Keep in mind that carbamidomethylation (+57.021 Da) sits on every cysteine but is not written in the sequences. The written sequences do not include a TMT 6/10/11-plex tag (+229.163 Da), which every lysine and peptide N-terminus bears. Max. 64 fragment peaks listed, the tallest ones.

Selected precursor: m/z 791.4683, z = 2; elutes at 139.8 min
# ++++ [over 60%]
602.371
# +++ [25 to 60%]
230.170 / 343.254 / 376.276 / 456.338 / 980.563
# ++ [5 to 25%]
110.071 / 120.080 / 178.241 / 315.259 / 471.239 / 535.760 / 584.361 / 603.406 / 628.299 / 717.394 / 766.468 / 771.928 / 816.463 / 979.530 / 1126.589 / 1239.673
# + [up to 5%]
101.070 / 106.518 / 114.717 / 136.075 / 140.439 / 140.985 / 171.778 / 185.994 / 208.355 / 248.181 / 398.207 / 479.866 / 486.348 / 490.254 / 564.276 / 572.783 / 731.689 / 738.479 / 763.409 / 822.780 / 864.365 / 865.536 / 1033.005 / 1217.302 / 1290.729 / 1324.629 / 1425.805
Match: ILFYVDPEK
Est. probability: 0.99
Runners-up: none
Mods: only the fixed ones
Calculated mass: 1580.9220 Da
Precursor mass error: +0.0 ppm
Share of listed intensity explained: 76%
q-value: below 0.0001
Species: Felis catus
Peak identities: immonium F (120.080), immonium Y (136.075), cleaved tag (230.170), a1 (315.259), b1 (343.254), y1 (376.276), b2 (456.338), y3-H2O (584.361), y3 (602.371), b3 (603.406), y4 (717.394), b4 (766.468), y5 (816.463), b5 (865.536), y6 (979.530), b6 (980.563), y7 (1126.589), y8 (1239.673)

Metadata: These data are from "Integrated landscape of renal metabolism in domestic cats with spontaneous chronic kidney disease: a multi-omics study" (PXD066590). Sample origin: Felis catus. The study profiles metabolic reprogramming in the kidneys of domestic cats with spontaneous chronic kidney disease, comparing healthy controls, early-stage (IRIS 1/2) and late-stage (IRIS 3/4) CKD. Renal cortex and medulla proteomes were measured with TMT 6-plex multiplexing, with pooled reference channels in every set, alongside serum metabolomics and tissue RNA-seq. Recorded for this sample: material: kidney medulla. The digestion used trypsin. What were the spectra measured on? Orbitrap Fusion Lumos.